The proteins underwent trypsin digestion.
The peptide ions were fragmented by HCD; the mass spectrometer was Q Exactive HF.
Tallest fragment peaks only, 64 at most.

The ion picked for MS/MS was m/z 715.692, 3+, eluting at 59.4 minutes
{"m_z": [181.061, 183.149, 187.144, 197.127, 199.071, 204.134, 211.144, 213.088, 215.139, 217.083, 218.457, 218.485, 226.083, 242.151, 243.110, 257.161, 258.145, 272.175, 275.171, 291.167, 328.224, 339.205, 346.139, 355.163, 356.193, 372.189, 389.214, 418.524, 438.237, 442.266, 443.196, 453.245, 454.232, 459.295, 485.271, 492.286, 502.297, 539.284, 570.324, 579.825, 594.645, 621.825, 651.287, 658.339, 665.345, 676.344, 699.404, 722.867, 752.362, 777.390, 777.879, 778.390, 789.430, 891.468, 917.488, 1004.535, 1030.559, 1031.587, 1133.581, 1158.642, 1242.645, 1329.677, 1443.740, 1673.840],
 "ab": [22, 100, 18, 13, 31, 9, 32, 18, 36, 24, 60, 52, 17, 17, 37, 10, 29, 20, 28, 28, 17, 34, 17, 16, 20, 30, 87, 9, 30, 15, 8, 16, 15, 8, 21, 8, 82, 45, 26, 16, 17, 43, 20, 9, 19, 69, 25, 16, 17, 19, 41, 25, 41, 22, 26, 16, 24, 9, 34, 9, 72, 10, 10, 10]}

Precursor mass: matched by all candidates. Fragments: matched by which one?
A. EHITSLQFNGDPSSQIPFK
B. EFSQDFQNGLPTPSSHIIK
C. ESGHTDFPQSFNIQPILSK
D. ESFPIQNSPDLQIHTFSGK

Candidate D. Per candidate, the matched b and y ions number 0 for A, 2 for B, 1 for C and 15 for D.

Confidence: 0.99
Ion assignments: 1242.645 y11, 676.344 y6, 539.284 y5, 621.825 y11++, 789.430 y7, 777.879 y14-NH3++, 339.205 internal PIQ, 199.071 b2-H2O, 438.237 y4, 291.167 y3, 917.488 y8, 1030.559 y9, 217.083 b2, 891.468 y16++, 356.193 internal IQN, 665.345 y12++, 777.390 y14-H2O++, 346.139 b3-H2O, 594.645 y16+++, 453.245 internal PIQN, 454.232 internal PDLQ, 1329.677 y12, 1443.740 y13, 204.134 y2, 658.339 y6-H2O, 443.196 b4-H2O